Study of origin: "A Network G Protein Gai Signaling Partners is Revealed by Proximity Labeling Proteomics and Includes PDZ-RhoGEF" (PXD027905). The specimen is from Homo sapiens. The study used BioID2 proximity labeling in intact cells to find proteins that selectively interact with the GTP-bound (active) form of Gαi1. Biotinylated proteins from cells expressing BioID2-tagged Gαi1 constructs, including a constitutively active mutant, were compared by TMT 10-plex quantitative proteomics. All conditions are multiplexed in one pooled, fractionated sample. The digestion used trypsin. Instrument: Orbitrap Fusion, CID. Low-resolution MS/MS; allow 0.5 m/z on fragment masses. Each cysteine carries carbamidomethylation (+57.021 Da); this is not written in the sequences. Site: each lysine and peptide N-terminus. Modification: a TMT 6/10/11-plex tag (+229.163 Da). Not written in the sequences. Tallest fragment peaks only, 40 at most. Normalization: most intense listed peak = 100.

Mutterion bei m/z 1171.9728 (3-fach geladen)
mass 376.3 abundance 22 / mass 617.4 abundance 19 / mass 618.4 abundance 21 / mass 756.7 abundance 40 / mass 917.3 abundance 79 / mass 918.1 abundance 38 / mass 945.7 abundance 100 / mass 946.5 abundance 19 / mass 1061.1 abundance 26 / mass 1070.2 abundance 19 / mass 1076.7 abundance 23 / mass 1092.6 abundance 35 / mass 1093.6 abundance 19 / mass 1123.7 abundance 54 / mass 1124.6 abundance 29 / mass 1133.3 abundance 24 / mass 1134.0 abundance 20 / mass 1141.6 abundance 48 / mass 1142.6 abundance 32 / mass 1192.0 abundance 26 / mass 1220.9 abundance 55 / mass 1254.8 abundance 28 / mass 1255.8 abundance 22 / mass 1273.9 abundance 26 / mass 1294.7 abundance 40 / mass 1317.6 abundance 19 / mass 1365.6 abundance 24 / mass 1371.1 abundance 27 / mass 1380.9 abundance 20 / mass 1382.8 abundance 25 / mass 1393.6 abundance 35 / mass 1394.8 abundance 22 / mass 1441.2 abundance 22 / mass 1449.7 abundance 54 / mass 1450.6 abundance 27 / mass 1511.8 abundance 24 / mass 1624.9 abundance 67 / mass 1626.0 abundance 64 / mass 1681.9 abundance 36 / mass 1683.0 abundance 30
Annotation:
y1 +K	376.3
y3 +LQ	617.4
y7	1092.6
y9 +MA	1294.7
y10 +V	1393.6
y15(2+)	917.3
b8	1141.6
b9 +L	1254.8
b10 +Q	1382.8
b11 +E	1511.8
b11(2+)	756.7
b12 +L	1624.9
b13 +G	1681.9
b18(2+)	1061.1
b25(2+)	1449.7
b8-18	1123.7
y16(2+) or y6	945.7
y7+i	1093.6
b8+i	1142.6
b9+i	1255.8
y10+i	1394.8
b12+i	1626.0
b13+i	1683.0
Peptide call: QISDNQILLQELGPGDGIVMAFDNVLQK, probability 0.90
Formula: C150[13C]8H259N37[15N]2O48S
Error: +0.3 ppm
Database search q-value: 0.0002
Protein match: Utrophin (UTRN, P46939)
Location: 2373-2400
Stretches of unproven order: Q1-L8, P14-I18, M20-A21, F22-V25, L26-Q27